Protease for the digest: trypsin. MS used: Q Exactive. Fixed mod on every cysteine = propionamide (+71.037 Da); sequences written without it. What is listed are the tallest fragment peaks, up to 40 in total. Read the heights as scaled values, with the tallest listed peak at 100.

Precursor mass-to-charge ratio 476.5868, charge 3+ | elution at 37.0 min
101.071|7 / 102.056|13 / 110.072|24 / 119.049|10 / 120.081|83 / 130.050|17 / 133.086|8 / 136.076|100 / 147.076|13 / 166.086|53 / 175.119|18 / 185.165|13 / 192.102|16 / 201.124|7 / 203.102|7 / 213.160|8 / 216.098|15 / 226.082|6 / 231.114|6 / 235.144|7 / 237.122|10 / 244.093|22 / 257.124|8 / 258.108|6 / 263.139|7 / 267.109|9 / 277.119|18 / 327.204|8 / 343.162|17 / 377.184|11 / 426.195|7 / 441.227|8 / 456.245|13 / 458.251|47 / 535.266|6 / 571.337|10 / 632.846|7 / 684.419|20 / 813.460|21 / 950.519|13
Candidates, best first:
#1 YTNVHELIPWR 0.99
Modified residues: none
Calculated mass: 1426.7357 Da
Precursor mass error: +2.0 ppm
Share of listed intensity explained: 42%
Cleavages seen: 7 of 10
Measured neutral mass: 1426.739 Da
Termini: one end was not made by the enzyme
Stretches of unproven order: T2-V4, P9-W10
Peak labels: Y immonium 136.08, y3 458.25, H immonium 110.07, y6 813.46, y5 684.42, y1 175.12, y7 950.52, E immonium 102.06, a2 237.12, y4 571.34, y3-NH3 441.23, y10^2+ 632.85